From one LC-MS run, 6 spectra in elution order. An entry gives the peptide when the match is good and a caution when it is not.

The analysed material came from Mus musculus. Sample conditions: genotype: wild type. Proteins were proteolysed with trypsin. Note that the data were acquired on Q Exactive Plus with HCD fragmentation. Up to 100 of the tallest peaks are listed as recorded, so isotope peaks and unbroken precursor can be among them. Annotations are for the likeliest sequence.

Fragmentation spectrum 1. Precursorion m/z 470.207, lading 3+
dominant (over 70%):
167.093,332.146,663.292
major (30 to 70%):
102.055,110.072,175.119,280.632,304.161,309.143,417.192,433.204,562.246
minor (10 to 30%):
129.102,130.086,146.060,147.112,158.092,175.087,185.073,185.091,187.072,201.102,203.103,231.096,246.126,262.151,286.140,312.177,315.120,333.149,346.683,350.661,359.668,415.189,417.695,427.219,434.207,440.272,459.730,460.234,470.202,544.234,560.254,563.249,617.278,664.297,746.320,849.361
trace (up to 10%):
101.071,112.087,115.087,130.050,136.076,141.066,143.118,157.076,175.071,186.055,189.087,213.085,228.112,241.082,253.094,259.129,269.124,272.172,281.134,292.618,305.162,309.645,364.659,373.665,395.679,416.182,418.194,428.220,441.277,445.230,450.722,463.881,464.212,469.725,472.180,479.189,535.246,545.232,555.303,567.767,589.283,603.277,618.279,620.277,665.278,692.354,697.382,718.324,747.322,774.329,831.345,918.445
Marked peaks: 102.055 Imm-E, 110.072 Imm-H, 112.087 Imm-R-NH3, 158.092 y1-NH3, 167.093 a1, 175.119 y1, 187.072 int. GE, 203.103 int. ET-CO, 213.085 int. ET-H2O, 231.096 int. ET, 280.632 b4^2, 281.134 b4^2 13C, 286.140 int. LDG, 304.161 y2, 305.162 y2 13C, 309.143 b5^2, 309.645 b5^2 13C, 332.146 b2, 333.149 b2 13C, 364.659 b6-H2O^2, 373.665 b6^2, 415.189 y3-H2O, 427.219 b3-H2O, 428.220 b3-H2O 13C, 433.204 y3, 434.207 y3 13C, 445.230 b3, 544.234 y4-H2O, 560.254 b4, 562.246 y4, 563.249 y4 13C, 589.283 a5, 617.278 b5, 618.279 b5 13C, 663.292 y5, 664.297 y5 13C, 718.324 a6, 746.320 b6, 747.322 b6 13C, 774.329 y6-H2O, 831.345 y7-H2O, 849.361 y7
Peptide candidates: {"[Carbamidomethyl]-HHLDGETEEER": "55%", "H[Carbamidomethyl]HLDGETEEER": "20%", "HH[Carbamidomethyl]LDGETEEER": "15%"}
Positional isomers that this scan does not fully resolve.

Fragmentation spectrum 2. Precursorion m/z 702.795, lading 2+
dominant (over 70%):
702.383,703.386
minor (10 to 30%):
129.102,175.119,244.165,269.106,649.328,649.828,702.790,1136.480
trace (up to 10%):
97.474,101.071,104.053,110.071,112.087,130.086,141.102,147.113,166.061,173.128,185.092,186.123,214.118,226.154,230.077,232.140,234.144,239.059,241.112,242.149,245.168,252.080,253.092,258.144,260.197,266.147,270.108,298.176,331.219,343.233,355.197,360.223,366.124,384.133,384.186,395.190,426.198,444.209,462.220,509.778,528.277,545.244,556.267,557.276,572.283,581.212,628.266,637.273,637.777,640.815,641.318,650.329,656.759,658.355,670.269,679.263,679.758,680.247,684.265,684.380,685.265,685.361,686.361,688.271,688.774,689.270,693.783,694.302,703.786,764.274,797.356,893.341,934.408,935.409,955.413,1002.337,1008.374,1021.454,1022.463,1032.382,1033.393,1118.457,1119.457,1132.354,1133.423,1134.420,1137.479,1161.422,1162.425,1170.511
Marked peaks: 104.053 Imm-M, 110.071 Imm-H, 129.102 y1-H2O, 130.086 y1-NH3, 147.113 y1, 226.154 y2-H2O, 241.112 a2, 244.165 y2, 245.168 y2 13C, 253.092 int. HD, 269.106 b2, 270.108 b2 13C, 355.197 y3-H2O, 366.124 b3-H2O, 384.133 b3, 581.212 b10^2, 628.266 y11-H2O^2, 637.273 y11^2, 637.777 y11^2 13C, 693.783 precursor-H2O^2, 702.790 precursor^2, 797.356 y7, 934.408 y8, 935.409 y8 13C, 1021.454 y9, 1022.463 y9 13C, 1032.382 b9, 1033.393 b9 13C, 1118.457 y10-H2O, 1119.457 y10-H2O 13C, 1133.423 a10, 1134.420 a10 13C, 1136.480 y10, 1137.479 y10 13C, 1161.422 b10, 1162.425 b10 13C
Peptide candidates: {"MHDSHLSSDEPK, carrying a sodium ion in place of a proton (+21.982 Da) at an undetermined site": "90%"}

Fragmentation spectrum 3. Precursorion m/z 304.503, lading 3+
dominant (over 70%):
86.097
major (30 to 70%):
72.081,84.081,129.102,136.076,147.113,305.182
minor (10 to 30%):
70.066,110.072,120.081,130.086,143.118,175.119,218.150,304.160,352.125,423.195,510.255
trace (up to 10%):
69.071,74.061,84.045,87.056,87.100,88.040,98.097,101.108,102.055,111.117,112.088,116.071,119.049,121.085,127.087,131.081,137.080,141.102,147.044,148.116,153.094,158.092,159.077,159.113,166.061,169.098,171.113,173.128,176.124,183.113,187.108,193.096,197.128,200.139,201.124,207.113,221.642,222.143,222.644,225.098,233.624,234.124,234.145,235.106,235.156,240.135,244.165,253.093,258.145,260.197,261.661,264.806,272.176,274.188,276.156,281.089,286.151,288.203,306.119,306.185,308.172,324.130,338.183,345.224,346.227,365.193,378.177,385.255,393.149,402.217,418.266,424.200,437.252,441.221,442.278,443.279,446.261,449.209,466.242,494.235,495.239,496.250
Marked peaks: 74.061 y1^2, 84.081 Imm-K-NH3, 86.097 Imm-L/I, 87.100 Imm-L/I 13C, 88.040 Imm-D, 101.108 Imm-K, 110.072 Imm-H, 129.102 y1-H2O, 130.086 y1-NH3, 143.118 a1, 147.113 y1, 148.116 y1 13C, 153.094 y3^2, 171.113 b1, 200.139 y2-H2O, 201.124 y2-NH3, 218.150 y2, 308.172 b2, 324.130 int. HDA, 418.266 y4, 423.195 b3, 424.200 b3 13C, 466.242 a4, 494.235 b4, 495.239 b4 13C
Peptide candidates: {"[Carbamidomethyl]-LHDALSAK": "85%"}

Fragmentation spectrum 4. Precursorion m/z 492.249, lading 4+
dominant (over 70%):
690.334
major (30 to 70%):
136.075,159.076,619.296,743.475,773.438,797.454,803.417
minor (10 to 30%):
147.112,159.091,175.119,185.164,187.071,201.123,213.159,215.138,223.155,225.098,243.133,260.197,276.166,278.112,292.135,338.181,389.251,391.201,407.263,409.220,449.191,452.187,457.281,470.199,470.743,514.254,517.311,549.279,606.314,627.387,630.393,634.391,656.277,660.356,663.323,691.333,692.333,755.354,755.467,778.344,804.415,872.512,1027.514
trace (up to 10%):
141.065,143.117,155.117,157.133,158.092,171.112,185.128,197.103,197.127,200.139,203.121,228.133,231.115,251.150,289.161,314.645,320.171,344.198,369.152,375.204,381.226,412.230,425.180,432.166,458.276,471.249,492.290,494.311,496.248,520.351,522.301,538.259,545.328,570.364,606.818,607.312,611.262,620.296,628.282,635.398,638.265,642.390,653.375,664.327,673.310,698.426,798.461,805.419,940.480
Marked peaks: 158.092 y1-NH3, 159.091 Imm-W, 175.119 y1, 225.098 y3^2, 289.161 y2, 320.171 int. LSH-H2O, 338.181 int. LSH, 369.152 b3, 409.220 int. ALSH, 432.166 y3-NH3, 449.191 y3, 452.187 b4-H2O, 470.199 b4, 470.743 y8^2, 471.249 y8^2 13C, 514.254 y9^2, 606.314 y11^2, 606.818 y11^2 13C, 619.296 y5, 620.296 y5 13C, 628.282 a5, 638.265 b5-H2O, 656.277 b5, 673.310 y6-NH3, 690.334 y6, 691.333 y6 13C, 692.333 y6 13C2, 755.354 b6, 803.417 y7, 804.415 y7 13C, 805.419 y7 13C2, 940.480 y8, 1027.514 y9
Peptide candidates: {"[Carbamidomethyl]-SSHTWVALSHIAGLC[Carbamidomethyl]NR": "55%", "SSH[Carbamidomethyl]TWVALSHIAGLC[Carbamidomethyl]NR": "20%"}
Positional isomers that this scan does not fully resolve.

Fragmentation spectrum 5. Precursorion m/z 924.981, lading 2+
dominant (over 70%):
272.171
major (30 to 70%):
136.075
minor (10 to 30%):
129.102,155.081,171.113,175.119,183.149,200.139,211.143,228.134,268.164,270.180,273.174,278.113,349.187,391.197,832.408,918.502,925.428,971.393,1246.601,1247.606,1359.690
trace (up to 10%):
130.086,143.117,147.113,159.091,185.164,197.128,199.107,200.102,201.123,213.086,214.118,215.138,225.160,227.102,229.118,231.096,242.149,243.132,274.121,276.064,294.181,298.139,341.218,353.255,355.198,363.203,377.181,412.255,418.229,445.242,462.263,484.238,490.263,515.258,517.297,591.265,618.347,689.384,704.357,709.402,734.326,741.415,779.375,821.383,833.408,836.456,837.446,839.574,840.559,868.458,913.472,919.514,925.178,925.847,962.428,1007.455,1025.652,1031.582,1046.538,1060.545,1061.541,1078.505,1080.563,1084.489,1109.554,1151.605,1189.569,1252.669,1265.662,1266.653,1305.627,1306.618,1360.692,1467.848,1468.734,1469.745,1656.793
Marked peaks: 129.102 a2, 136.075 Imm-Y, 175.119 y1, 214.118 b3, 242.149 int. IAG, 272.171 y2, 273.174 y2 13C, 278.113 int. GGY, 349.187 a4, 377.181 b4, 391.197 int. GGYI, 490.263 b5, 515.258 y5, 741.415 y7, 913.472 y9, 1060.545 y10, 1061.541 y10 13C, 1189.569 y11, 1246.601 y12, 1247.606 y12 13C, 1359.690 y13, 1360.692 y13 13C
Peptide candidates: {"VGGYILGEFGN[Deamidated]LIAGDPR": "95%"}

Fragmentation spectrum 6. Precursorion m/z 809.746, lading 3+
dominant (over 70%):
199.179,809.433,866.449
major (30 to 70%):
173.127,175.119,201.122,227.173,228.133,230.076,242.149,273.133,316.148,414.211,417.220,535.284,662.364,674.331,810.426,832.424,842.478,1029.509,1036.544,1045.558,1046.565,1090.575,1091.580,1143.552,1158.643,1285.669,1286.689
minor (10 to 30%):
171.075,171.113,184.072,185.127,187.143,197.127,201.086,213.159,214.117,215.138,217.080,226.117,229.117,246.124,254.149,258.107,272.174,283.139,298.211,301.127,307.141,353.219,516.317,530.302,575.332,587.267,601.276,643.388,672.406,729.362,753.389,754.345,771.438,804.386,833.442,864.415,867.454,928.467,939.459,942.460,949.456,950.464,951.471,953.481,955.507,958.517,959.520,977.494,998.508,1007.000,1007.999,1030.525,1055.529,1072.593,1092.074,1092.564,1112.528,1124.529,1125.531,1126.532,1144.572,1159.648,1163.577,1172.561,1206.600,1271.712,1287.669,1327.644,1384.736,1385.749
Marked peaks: 175.119 y1, 273.133 a2, 301.127 b2, 414.211 b3, 417.220 y4, 530.302 y5, 643.388 y6, 771.438 y7, 832.424 y15-H2O^2, 842.478 y8, 950.464 y17^2, 998.508 y18-NH3^2, 1007.000 y18^2, 1124.529 b9-NH3, 1125.531 b9-NH3 13C, 1126.532 b9-NH3 13C2, 1285.669 y12, 1384.736 y13, 1385.749 y13 13C
Peptide candidates: {"NWLLFAC[Carbamidomethyl]HVTNEVAQLIQGGR at M+1": "70%"}
Likely also present: TVDIGVVTAEDALNYGFSGVMLR, charge 3, m/z 809.75; its peaks: 201.122 b2, 316.148 b3, 575.332 y5, 662.364 y6, 809.433 y7, 866.449 y8, 1029.509 y9, 1143.552 y10